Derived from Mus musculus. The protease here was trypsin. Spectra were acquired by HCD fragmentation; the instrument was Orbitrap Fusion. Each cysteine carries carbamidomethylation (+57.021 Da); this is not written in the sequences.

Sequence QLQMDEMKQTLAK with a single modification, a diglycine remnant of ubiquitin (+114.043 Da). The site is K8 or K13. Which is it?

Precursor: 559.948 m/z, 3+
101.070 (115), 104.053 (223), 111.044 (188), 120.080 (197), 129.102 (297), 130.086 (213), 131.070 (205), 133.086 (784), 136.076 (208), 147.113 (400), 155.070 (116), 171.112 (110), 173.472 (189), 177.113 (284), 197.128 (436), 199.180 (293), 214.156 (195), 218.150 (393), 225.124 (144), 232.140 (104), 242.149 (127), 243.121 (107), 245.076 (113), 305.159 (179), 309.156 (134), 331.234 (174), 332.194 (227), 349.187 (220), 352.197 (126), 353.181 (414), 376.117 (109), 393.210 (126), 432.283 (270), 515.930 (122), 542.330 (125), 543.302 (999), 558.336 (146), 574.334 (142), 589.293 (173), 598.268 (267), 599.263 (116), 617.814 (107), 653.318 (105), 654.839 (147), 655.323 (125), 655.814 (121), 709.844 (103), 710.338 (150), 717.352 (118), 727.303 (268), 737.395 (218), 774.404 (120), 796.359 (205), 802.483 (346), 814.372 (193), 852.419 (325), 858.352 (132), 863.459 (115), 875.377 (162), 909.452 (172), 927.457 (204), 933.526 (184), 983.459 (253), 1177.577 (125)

The modification is placed on K8, which gives QLQMDEMK[GG]QTLAK. The fragment evidence, y1 at 147.113, y2 at 218.150 and y4 at 432.283, agrees with K8 but not with K13.

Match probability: 0.99
Peaks accounted for:
- a1, 101.070
- imm. M, 104.053
- y1-H2O, 129.102
- y1-NH3, 130.086
- y1, 147.113
- a2, 214.156
- y2, 218.150
- b2-NH3, 225.124
- b2, 242.149
- y3, 331.234
- b3-H2O, 352.197
- b3-NH3, 353.181
- int. MDE, 376.117
- y4, 432.283
- y5-H2O, 542.330
- y9++, 589.293
- b5-H2O, 598.268
- y11-H2O++, 709.844
- y11-NH3++, 710.338
- b6-H2O, 727.303
- y6, 802.483
- b7-H2O, 858.352
- y7, 933.526
- y9, 1177.577